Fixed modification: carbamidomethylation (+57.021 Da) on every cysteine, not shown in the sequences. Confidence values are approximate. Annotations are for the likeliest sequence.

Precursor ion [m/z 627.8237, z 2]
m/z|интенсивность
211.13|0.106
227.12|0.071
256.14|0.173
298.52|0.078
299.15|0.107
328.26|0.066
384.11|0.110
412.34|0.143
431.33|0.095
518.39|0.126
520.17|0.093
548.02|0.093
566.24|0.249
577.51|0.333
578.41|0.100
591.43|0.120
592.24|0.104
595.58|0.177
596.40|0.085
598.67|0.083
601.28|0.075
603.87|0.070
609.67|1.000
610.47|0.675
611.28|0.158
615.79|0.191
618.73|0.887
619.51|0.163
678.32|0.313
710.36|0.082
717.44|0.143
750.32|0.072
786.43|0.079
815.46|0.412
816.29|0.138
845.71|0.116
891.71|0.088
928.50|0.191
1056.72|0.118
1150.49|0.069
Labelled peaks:
| m/z | ion |
|---|---|
| 520.17 | y4 |
| 591.43 | y5 +A |
| 678.32 | y6 +S |
| 815.46 | y7 +H |
| 928.50 | y8 +L |
| 256.14 | b3 +AAL |
| 577.51 | b6 +ALH |
| 548.02 | y10-H2O 2+ |
| 717.44 | b8-H2O |
| 299.15 | a4 |
| 412.34 | a5 |
| 618.73 | p-H2O 2+ |
| 578.41 | b6 13C |
| 816.29 | y7 13C |
Leading candidate: AALALHSAGQCR, confident
Elemental formula: C51H87N19O16S; Monoisotopic mass: 1253.6299 Da; Intensity explained: 43%; Cleavages seen: 6 of 11; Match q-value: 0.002; Neutral mass: 1253.633 Da

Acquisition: Taxonomy: Cutibacterium granulosum DSM 20700. Proteolysis was carried out with trypsin. The mass spectrometer used was Orbitrap Fusion Lumos, with CID as the fragmentation method. Fragment tolerance: 0.5 m/z.